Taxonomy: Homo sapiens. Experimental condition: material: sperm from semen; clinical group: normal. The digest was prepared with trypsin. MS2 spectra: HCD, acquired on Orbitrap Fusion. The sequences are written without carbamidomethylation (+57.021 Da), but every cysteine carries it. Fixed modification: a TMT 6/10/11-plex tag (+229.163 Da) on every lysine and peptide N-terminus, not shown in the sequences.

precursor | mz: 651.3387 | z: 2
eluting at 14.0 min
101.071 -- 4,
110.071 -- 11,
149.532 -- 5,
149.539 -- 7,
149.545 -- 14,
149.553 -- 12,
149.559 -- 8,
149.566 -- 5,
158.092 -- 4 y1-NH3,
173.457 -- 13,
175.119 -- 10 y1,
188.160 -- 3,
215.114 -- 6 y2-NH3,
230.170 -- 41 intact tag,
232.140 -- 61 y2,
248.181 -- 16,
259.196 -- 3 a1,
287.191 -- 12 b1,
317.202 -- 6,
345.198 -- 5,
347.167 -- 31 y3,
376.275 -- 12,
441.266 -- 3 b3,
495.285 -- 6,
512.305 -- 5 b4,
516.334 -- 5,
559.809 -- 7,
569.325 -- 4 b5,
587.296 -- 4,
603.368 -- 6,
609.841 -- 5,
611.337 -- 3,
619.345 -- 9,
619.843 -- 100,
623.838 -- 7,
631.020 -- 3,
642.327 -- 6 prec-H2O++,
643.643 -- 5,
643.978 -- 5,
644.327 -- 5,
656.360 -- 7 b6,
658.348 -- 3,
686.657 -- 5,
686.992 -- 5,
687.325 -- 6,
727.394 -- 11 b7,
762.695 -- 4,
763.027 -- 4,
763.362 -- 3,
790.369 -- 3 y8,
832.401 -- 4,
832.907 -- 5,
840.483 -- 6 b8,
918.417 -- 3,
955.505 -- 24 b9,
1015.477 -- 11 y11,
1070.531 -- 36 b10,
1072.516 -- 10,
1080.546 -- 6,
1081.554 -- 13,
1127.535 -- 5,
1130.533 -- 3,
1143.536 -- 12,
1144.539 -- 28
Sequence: GPGAGSALDDGR - very strong, 99%
Modifications: only the fixed ones
Chemical formula: C50[13C]4H89N16[15N]O20
Mass error: +4.2 ppm
Explained intensity: 41%
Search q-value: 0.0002
Protein's organism: Homo sapiens